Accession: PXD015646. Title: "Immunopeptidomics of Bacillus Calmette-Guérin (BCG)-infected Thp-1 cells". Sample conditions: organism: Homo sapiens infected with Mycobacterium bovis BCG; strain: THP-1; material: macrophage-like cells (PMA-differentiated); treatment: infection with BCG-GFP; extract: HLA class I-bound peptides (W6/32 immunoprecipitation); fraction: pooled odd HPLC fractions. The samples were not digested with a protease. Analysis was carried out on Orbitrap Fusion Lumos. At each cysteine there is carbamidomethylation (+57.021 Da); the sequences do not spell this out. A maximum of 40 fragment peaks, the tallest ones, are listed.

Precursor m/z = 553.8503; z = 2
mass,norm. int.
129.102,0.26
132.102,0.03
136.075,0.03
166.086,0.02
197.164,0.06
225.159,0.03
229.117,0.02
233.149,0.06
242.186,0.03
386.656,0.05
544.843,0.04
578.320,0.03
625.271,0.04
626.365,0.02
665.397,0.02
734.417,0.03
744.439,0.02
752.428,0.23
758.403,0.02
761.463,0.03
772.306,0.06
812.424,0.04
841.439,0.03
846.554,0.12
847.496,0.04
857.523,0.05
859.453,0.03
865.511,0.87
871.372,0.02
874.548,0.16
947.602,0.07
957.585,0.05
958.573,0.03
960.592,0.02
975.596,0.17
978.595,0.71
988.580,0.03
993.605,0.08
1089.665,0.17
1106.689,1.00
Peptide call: KLLSRYLTL, 0.99
Modifications: none; Formula: C52H91N13O13; Bond coverage: 7 of 8; Order not shown by the fragments: R5-Y6
Explained peaks:
132.10,y1
136.08,immonium Y
225.16,b2-NH3
233.15,y2
242.19,b2
544.84,prec-H2O++
665.40,y5
734.42,y6-H2O
744.44,b6-NH3
752.43,y6
761.46,b6
846.55,a7
847.50,y7-H2O
857.52,b7-NH3
865.51,y7
874.55,b7
947.60,a8
957.59,b8-H2O
958.57,b8-NH3
960.59,y8-H2O
975.60,b8
978.60,y8
1106.69,prec